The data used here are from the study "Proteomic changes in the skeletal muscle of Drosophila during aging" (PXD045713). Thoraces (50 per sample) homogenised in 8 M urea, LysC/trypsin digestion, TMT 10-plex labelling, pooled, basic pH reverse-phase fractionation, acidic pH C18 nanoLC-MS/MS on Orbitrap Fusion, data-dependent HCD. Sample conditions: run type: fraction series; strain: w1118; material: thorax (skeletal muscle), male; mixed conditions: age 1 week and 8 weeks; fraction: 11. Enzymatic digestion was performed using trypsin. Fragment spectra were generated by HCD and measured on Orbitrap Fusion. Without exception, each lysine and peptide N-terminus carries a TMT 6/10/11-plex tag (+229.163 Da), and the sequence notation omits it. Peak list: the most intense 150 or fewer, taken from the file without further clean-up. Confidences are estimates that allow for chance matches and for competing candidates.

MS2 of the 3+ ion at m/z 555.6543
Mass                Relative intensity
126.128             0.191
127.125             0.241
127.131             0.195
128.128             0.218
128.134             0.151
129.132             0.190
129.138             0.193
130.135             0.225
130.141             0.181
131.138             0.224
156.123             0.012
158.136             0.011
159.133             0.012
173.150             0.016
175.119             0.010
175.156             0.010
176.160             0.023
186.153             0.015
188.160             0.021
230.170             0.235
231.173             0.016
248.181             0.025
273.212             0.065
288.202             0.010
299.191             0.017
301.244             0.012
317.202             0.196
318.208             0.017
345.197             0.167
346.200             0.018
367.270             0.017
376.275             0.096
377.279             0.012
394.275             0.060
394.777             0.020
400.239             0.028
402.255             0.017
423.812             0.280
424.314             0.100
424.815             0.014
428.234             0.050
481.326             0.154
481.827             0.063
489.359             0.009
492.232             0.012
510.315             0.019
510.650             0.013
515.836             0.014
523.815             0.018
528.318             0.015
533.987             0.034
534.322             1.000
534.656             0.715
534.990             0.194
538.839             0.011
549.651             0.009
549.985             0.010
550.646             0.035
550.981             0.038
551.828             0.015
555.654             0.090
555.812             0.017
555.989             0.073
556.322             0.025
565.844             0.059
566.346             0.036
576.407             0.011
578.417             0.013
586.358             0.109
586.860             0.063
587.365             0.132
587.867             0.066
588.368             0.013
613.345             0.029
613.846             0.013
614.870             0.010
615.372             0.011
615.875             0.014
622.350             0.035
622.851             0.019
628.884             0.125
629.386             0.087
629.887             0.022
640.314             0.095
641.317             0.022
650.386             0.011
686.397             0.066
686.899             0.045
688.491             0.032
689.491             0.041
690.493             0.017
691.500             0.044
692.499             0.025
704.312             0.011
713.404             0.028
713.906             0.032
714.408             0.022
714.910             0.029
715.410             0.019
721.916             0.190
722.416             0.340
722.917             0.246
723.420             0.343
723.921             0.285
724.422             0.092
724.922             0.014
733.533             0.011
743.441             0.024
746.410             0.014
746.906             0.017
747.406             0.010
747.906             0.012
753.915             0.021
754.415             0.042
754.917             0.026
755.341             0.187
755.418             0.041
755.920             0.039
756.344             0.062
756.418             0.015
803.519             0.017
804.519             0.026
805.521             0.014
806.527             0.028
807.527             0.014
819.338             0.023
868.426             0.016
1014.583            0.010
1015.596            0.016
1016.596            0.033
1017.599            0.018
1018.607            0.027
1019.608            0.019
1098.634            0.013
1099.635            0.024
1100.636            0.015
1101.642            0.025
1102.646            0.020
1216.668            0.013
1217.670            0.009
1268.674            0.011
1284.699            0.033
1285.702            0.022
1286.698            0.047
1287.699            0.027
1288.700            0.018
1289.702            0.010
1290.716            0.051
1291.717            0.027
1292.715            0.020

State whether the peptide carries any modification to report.
Yes, the following: oxidation on M2.

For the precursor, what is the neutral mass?
The neutral mass is 1663.941 Da, from (m/z − 1.00728) × 3.

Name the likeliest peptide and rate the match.
* DM(ox)PDDLKK [almost certain, 99%]

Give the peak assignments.
| m/z | ion |
|---|---|
| 126.13 | reporter |
| 127.13 | reporter |
| 127.13 | reporter |
| 128.13 | reporter |
| 128.13 | reporter |
| 129.13 | reporter |
| 129.14 | reporter |
| 130.14 | reporter |
| 130.14 | reporter |
| 131.14 | reporter |
| 230.17 | tag ion |
| 231.17 | tag ion+i |
| 317.20 | a1 |
| 318.21 | a1+i |
| 345.20 | b1 |
| 346.20 | b1+i |
| 367.27 | y2^2 |
| 376.28 | y1 |
| 377.28 | y1+i |
| 423.81 | y3^2 |
| 424.31 | y3^2+i |
| 424.82 | y3^2+2i |
| 428.23 | b2-CH4SO |
| 481.33 | y4^2 |
| 481.83 | y4^2+i |
| 492.23 | b2 |
| 534.32 | precursor-CH4SO^3 |
| 534.66 | precursor-CH4SO^3+i |
| 534.99 | precursor-CH4SO^3+2i |
| 538.84 | y5^2 |
| 549.65 | precursor-H2O^3 |
| 549.99 | precursor-H2O^3+i |
| 555.65 | precursor^3 |
| 555.99 | precursor^3+i |
| 556.32 | precursor^3+2i |
| 587.37 | y6^2 |
| 587.87 | y6^2+i |
| 588.37 | y6^2+2i |
| 640.31 | b4-CH4SO |
| 641.32 | b4-CH4SO+i |
| 704.31 | b4 |
| 733.53 | y2 |
| 755.34 | b5-CH4SO |
| 756.34 | b5-CH4SO+i |
| 819.34 | b5 |
| 868.43 | b6-CH4SO |